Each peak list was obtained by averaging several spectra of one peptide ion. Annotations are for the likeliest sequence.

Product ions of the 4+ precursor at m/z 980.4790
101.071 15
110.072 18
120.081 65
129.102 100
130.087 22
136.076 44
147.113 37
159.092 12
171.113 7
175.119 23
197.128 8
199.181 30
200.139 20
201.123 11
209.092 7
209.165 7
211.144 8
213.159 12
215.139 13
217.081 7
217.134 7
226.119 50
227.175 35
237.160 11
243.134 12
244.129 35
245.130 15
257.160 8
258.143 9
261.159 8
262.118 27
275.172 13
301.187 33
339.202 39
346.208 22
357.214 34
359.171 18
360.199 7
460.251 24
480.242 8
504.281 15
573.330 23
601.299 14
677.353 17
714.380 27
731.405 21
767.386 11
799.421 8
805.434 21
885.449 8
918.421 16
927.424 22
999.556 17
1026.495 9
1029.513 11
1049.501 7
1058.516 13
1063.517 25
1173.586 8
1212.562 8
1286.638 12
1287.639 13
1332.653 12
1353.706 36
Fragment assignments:
147.113  y1
275.172  y2
346.208  y3
460.251  y4
573.330  y5
999.556  y9
1353.706  y12
677.353  y12++
1063.517  y27+++
244.129  b2
357.214  b3
504.281  b4
731.405  b6
129.102  y1-H2O
130.087  y1-NH3
257.160  y2-H2O
258.143  y2-NH3
226.119  b2-H2O
339.202  b3-H2O
601.299  b5-NH3
714.380  b6-NH3
199.181  II-CO internal
211.144  LP internal
217.081  N[+0.9840]T internal
217.134  PF-CO internal
227.175  II internal
245.130  PF internal
261.159  LF internal
262.118  FN internal
101.071  Q immonium
110.072  H immonium
120.081  F immonium
159.092  W immonium
Candidate sequences:
1. DKLFNLPFN[+0.9840]MN[+0.9840]TFHQMWGVKDPQEAQNIINAQK (85%)
Mods: deamidation on N9 and deamidation on N11 | Share of listed intensity explained: 67% | Organism: Escherichia coli | Order taken from the database: D1-K2, N5-L6, P7-D21, P22-E24, A25-I28

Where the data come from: Sample source (organism): Escherichia coli. The peptide ions were fragmented by HCD.